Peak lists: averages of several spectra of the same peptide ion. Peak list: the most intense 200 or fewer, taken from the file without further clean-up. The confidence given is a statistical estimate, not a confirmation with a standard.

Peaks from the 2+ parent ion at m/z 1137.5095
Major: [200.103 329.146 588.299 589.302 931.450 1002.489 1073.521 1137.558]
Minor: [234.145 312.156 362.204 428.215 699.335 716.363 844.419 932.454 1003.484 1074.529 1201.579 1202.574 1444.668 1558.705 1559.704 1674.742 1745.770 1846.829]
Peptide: AQEVTADN[+0.9840]N[+0.9840]QQAASGAQPEQSK [0.99]
Formula: C90H144N28O41 | Calculated mass: 2273.0044 Da | Explained intensity: 90% | From protein: Multidrug efflux pump subunit AcrA (acrA, P0AE06) | Protein's organism: Escherichia coli | Residues the ladder does not order: A1-Q2, N9-Q10, G15-A16, P18-E19, S21-K22
Peaks accounted for: 234.15 [y2], 362.20 [y3], 588.30 [y5], 716.36 [y6], 844.42 [y8], 931.45 [y9], 1002.49 [y10], 1073.52 [y11], 1201.58 [y12], 1444.67 [y14], 1559.70 [y15], 1674.74 [y16], 1745.77 [y17], 1846.83 [y18], 200.10 [b2], 329.15 [b3], 428.22 [b4], 699.34 [y6-17], 589.30 [y5 13C], 932.45 [y9 13C], 1003.48 [y10 13C], 1074.53 [y11 13C], 1202.57 [y12 13C]

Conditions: The sample was obtained from Escherichia coli. Fragmentation method: HCD.